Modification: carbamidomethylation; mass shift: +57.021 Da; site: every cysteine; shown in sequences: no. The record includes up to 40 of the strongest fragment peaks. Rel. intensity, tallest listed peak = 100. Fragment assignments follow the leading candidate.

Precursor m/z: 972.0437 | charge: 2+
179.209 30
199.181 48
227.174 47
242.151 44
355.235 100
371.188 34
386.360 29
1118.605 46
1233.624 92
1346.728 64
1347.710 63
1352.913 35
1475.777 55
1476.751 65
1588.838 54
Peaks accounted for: y10 at 1118.605, y11 +D at 1233.624, y12 +I at 1346.728, y13 +E at 1475.777, y14 +L at 1588.838, b2 +LL at 227.174, b3 +Q at 355.235, a2 at 199.181, int. LQ at 242.151
Candidate peptides:
1. LLQLEIDSSINQDTILK: 90%
PTMs: none
Monoisotopic mass: 1942.0623 Da
Error: +5.4 ppm
Share of listed intensity explained: 68%
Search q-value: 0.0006
Neutral mass: 1942.073 Da

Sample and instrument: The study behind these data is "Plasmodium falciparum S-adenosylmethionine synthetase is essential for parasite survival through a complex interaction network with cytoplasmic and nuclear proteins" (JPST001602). Proteolytic enzyme: trypsin. The fragments were produced by HCD.